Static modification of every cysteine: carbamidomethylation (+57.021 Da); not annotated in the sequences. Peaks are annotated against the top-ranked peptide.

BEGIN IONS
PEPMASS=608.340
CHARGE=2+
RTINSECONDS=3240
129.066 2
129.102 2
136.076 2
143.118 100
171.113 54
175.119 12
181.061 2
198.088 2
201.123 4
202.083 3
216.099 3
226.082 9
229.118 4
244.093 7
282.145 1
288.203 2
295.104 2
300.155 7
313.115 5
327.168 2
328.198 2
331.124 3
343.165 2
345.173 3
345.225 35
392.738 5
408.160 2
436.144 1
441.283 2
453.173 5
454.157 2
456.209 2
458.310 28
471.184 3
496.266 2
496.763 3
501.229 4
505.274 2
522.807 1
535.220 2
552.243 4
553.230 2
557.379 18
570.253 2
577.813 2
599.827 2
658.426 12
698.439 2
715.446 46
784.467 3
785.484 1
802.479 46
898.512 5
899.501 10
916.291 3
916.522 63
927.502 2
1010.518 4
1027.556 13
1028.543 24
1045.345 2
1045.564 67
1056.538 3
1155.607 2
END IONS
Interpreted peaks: [(175.12, "y1"), (288.20, "y2"), (345.23, "y3"), (458.31, "y4"), (557.38, "y5"), (658.43, "y6"), (715.45, "y7"), (802.48, "y8"), (916.52, "y9"), (1045.56, "y10"), (171.11, "b2"), (300.16, "b3"), (501.23, "b5"), (328.20, "y3-NH3"), (441.28, "y4-NH3"), (784.47, "y8-H2O"), (392.74, "y8-H2O++"), (898.51, "y9-H2O"), (899.50, "y9-NH3"), (1027.56, "y10-H2O"), (1028.54, "y10-NH3"), (282.15, "b3-H2O"), (143.12, "a2"), (599.83, "parent-NH3++"), (201.12, "internal TV"), (202.08, "internal NS"), (216.10, "internal EN-CO"), (226.08, "internal EN-H2O"), (229.12, "internal VE"), (244.09, "internal EN"), (313.12, "internal ENS-H2O"), (331.12, "internal ENS"), (343.17, "internal VEN")]
Candidate peptides:
- AVENSGTVIGIR [0.99]
Cleavages seen: 10 of 11; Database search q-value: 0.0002; Protein's organism: Ramazzottius varieornatus; Order not fixed by the main ion series: A1-V2

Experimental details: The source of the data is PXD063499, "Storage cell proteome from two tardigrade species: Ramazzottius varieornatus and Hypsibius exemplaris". Species listed for the study: Ramazzottius varieornatus and Hypsibius exemplaris. Storage cells from 100 starved adults per replicate isolated in HBSS, filtered (35 µm), processed with iST kit (lysis, trypsin digestion); nanoLC C18 120 min gradient, Orbitrap Exploris 480 with FAIMS (CV -45/-60), DDA HCD. Sample conditions: material: storage cells; treatment: starved 48 h. The proteins were cleaved with trypsin. Measured on Orbitrap Exploris 480 (HCD).